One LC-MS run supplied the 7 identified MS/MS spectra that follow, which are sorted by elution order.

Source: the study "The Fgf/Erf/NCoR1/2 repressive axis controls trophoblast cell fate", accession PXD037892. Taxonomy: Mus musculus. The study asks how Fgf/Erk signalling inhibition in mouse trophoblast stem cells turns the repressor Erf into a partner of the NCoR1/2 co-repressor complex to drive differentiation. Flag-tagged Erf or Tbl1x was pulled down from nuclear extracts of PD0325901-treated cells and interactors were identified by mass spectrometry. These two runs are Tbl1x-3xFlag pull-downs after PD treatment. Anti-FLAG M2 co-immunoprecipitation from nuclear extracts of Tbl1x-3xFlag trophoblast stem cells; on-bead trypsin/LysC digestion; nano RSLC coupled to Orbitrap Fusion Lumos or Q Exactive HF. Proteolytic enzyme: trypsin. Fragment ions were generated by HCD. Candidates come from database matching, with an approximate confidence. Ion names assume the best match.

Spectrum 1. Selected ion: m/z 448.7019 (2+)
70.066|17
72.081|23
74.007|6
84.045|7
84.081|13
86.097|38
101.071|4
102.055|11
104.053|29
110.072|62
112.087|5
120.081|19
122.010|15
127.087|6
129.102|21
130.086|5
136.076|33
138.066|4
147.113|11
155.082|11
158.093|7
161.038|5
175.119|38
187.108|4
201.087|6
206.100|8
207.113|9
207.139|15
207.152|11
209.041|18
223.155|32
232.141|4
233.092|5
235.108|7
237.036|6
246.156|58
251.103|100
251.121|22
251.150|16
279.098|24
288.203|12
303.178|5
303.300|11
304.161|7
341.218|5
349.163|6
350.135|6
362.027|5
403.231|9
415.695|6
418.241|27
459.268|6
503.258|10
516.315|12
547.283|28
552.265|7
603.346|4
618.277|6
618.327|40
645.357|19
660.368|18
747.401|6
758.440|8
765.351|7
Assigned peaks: {"175.119": "y_1", "304.161": "y_2", "403.231": "y_3", "516.315": "y_4", "603.346": "y_5", "660.368": "y_6", "747.401": "y_7", "237.036": "b_2", "158.093": "y_1-17", "122.010": "a_1", "209.041": "a_2", "72.081": "imm(V)", "84.045": "imm(E-18)", "86.097": "imm(L/I)", "102.055": "imm(E)", "112.087": "imm(R-17)"}
Call: C(+45.99)SGSLVER, 0.98
Calculated monoisotopic mass: 895.3892 Da | Precursor mass error: +0.1 ppm | Share of listed intensity explained: 22% | Order taken from the database: none

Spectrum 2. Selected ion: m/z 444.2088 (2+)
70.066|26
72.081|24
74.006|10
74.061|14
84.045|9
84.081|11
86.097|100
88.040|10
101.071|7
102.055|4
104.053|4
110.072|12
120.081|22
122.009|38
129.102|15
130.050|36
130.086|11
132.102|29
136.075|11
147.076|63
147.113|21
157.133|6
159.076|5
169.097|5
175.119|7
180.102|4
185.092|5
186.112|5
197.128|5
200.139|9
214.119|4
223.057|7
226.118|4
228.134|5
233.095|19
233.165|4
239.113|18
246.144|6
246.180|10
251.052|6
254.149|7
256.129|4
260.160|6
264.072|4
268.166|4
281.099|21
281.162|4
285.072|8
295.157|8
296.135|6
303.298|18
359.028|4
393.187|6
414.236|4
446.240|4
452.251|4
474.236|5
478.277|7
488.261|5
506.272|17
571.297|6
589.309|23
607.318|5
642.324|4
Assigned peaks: {"132.102": "y_1", "281.099": "y_2", "239.113": "b_2", "296.135": "b_3", "393.187": "b_4", "506.272": "b_5", "607.318": "b_6", "488.261": "b_5-18", "589.309": "b_6-18", "295.157": "b_6-18(2+)", "478.277": "a_5", "256.129": "TGP internal", "268.166": "GPI internal", "70.066": "imm(P)", "74.061": "imm(T)", "86.097": "imm(L/I)", "110.072": "imm(H)"}
Call: HTGPITC(+45.99)L, 0.99
Calculated monoisotopic mass: 886.4041 Da | Precursor mass error: -1.2 ppm | Share of listed intensity explained: 39% | Order taken from the database: H1-T2

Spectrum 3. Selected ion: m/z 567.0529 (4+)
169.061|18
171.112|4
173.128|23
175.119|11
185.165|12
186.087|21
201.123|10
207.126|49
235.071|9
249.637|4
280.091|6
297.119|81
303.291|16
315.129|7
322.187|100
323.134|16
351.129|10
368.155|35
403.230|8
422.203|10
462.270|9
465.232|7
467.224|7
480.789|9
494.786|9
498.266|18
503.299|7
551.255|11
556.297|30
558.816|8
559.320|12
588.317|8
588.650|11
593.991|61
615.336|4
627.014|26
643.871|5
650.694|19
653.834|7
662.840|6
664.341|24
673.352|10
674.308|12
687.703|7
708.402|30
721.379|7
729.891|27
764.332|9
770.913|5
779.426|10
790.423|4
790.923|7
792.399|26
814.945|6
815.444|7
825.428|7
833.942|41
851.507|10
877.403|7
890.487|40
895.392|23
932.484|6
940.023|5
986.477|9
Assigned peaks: {"175.119": "y_1", "322.187": "y_2", "551.255": "y_4", "664.341": "y_5", "792.399": "y_6", "465.232": "y_7(2+)", "986.477": "y_8", "662.840": "y_11(2+)", "790.423": "y_13(2+)", "833.942": "y_14(2+)", "556.297": "y_14(3+)", "890.487": "y_15(2+)", "593.991": "y_15(3+)", "940.023": "y_16(2+)", "627.014": "y_16(3+)", "650.694": "y_17(3+)", "315.129": "b_3", "653.834": "y_11-18(2+)", "825.428": "y_14-17(2+)", "169.061": "b_2-18", "297.119": "b_3-18", "368.155": "b_4-18", "467.224": "b_5-18", "171.112": "AV internal", "173.128": "LS-28 internal", "186.087": "GQ internal", "201.123": "LS internal", "790.923": "y_13(2+) isotope"}
Call: EGQAVLSVRPLQGHQLNDFR via the M+1 peak, 0.99
Calculated monoisotopic mass: 2263.1822 Da | Share of listed intensity explained: 61% | Order taken from the database: E1-Q3, V8-R9, P10-Q12, N17-D18

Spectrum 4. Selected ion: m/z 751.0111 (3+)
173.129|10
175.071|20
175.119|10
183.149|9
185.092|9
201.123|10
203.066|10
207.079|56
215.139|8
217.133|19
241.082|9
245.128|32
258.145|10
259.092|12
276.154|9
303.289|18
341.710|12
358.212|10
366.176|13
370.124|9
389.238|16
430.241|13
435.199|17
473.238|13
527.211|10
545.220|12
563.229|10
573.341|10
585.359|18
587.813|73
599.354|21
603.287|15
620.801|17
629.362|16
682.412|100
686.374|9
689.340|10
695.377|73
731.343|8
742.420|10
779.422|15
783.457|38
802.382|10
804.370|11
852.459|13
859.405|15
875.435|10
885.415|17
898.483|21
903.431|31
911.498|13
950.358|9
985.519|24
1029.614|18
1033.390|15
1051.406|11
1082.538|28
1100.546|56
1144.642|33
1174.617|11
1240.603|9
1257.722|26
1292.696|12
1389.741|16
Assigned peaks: {"276.154": "y_2", "389.238": "y_3", "585.359": "y_5", "682.412": "y_6", "341.710": "y_6(2+)", "783.457": "y_7", "898.483": "y_8", "985.519": "y_9", "1100.546": "y_10", "175.071": "b_2", "563.229": "b_6", "950.358": "b_9", "1051.406": "b_10", "258.145": "y_2-18", "1082.538": "y_10-18", "885.415": "y_16-17(2+)", "545.220": "b_6-18", "1033.390": "b_10-18"}
Call: SSSDSVEEETVDSDTPPVLEK via the M+1 peak, 0.99
Calculated monoisotopic mass: 2249.0071 Da | Share of listed intensity explained: 35% | Order taken from the database: S3-V6, P17-V18, E20-K21

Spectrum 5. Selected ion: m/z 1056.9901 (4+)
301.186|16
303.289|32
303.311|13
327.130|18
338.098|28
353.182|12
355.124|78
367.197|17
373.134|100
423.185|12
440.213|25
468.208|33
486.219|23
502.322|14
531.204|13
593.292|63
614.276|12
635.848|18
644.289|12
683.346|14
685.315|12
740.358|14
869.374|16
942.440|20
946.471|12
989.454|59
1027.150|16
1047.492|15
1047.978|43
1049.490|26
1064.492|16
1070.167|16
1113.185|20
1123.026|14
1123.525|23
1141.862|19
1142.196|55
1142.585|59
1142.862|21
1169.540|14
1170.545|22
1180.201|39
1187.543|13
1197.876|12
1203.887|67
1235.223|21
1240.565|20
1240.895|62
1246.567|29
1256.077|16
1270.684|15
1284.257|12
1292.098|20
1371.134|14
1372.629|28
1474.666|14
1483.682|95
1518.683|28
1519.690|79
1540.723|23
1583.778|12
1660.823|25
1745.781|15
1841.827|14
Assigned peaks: {"502.322": "y_4", "946.471": "y_8", "1142.585": "y_10", "1270.684": "y_11", "635.848": "y_11(2+)", "1049.490": "y_18(2+)", "1123.026": "y_19(2+)", "1187.543": "y_20(2+)", "1256.077": "y_21(2+)", "989.454": "y_26(3+)", "1027.150": "y_27(3+)", "1141.862": "y_30(3+)", "1180.201": "y_31(3+)", "1203.887": "y_32(3+)", "1246.567": "y_33(3+)", "1284.257": "y_34(3+)", "373.134": "b_3", "486.219": "b_4", "614.276": "b_5", "685.315": "b_6", "1474.666": "y_26-18(2+)", "355.124": "b_3-18", "468.208": "b_4-18", "1123.525": "y_19(2+) isotope", "1142.196": "y_30(3+) isotope"}
Call: ENEIQADSEQLPESAAHEFPENEENDKPVAEEDELLK via the M+2 peak, 0.90
Calculated monoisotopic mass: 4221.8986 Da | Share of listed intensity explained: 45% | Order taken from the database: E1-E3, S8-Q10, P12-A16, P20-D26, P28-V29, A30-D33, E34-K37

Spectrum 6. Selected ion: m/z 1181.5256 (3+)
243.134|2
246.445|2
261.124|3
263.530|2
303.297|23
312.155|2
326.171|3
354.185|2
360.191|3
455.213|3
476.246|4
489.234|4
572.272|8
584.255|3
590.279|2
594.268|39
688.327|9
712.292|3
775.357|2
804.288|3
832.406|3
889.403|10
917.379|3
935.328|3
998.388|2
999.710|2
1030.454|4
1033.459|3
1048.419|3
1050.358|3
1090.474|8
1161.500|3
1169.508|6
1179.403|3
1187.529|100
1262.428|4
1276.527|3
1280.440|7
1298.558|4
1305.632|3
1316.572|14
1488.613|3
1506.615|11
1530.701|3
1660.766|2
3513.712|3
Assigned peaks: {"476.246": "y_6", "688.327": "y_8", "775.357": "y_9", "889.403": "y_11", "1033.459": "y_13", "1090.474": "y_14", "1187.529": "y_15", "594.268": "y_15(2+)", "1316.572": "y_16", "1530.701": "y_18", "1030.454": "b_9", "1161.500": "b_10", "1276.527": "b_11", "1506.615": "b_13", "1169.508": "y_15-18", "1298.558": "y_16-18", "1488.613": "b_13-18", "243.134": "LE internal", "326.171": "PLD internal", "455.213": "PLDE internal", "584.255": "PLDEE internal"}
Call: LIPLDEEC(+45.99)AMDETP(+15.99)YVETLEPGGSGGSPDGAGGSK via the M+2 peak, 0.90
Calculated monoisotopic mass: 3539.5266 Da | Share of listed intensity explained: 70% | Order taken from the database: L1-A9, E12-T13, P14-E17, T18-L19, G23-S24, P28-D29, G30-K35

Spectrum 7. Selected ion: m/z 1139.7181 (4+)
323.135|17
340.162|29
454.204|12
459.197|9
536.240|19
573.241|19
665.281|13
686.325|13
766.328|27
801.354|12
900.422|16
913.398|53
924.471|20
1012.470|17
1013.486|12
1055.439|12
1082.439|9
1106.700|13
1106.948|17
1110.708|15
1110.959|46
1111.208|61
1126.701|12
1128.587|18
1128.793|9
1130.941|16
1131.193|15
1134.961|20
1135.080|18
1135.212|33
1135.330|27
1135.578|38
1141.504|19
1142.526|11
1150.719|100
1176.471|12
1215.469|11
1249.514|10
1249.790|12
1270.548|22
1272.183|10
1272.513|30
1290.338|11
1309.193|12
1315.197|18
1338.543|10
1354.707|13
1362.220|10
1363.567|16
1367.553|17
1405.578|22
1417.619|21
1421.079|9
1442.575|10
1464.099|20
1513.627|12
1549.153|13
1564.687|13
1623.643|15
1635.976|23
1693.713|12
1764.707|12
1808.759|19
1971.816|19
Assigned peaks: {"536.240": "y_4", "665.281": "y_5", "766.328": "y_6", "913.398": "y_7", "1012.470": "y_8", "1141.504": "y_9", "1270.548": "y_10", "1417.619": "y_11", "1564.687": "y_12", "1808.759": "y_14", "1971.816": "y_15", "1464.099": "y_23(2+)", "1513.627": "y_24(2+)", "1549.153": "y_25(2+)", "1623.643": "y_26(2+)", "1176.471": "y_29(3+)", "1272.183": "y_32(3+)", "1338.543": "y_34(3+)", "1367.553": "y_35(3+)", "1405.578": "y_36(3+)", "1110.708": "y_38(4+)", "340.162": "b_3", "454.204": "b_4", "1110.959": "y_17-17(2+)", "323.135": "b_3-17", "1134.961": "prec-17(4+)", "1135.212": "prec-17(4+) isotope", "1272.513": "y_32(3+) isotope"}
Call: NPQNSAQTADGSHC(+45.99)AVSDVEMQEHYDEFFEEVFTEMEEK via the M+2 peak, 0.95
Calculated monoisotopic mass: 4552.8352 Da | Share of listed intensity explained: 47% | Order taken from the database: P2-Q3, A6-Q7, T8-D10, G11-H13, S17-H24, D26-E27, M36-K39